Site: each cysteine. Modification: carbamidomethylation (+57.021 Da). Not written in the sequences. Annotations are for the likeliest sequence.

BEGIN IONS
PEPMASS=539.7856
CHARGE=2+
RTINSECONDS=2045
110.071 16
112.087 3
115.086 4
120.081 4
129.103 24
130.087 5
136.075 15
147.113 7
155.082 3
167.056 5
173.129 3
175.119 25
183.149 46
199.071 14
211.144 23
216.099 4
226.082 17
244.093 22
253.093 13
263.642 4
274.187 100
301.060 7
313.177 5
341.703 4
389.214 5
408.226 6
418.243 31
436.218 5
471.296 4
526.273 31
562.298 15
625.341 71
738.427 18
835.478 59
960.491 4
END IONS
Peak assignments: y1 +R at 175.119, y2 +V at 274.187, y3 +D at 389.214, y4 +H at 526.273, y4^2 at 263.642, y5 +V at 625.341, y5^2 at 313.177, y6 +I at 738.427, y7 +P at 835.478, y7^2 at 418.243, b2 +EN at 244.093, b2-H2O at 226.082, b4-H2O at 436.218, a2 at 216.099, PI-CO internal at 183.149, PI internal at 211.144, HD internal at 253.093, PIVHD internal at 562.298, immonium H at 110.071, immonium R-NH3 at 112.087
Peptide matches:
1) ENPIVHDVR (prob. 99%)
Modifications: none | Chemical formula: C46H75N15O15 | Theoretical neutral mass: 1077.5567 Da | Precursor mass error: -0.1 ppm | Bond coverage: 7 of 8 | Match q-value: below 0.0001 | Observed mass: 1077.557 Da

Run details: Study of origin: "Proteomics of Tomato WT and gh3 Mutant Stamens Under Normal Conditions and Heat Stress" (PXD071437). The sample comes from Solanum lycopersicum. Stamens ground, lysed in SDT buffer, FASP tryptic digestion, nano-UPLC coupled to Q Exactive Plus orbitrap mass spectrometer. Sample details: strain: Micro-Tom; material: stamens from 10 mm floral buds. The peptides come from proteins digested with trypsin.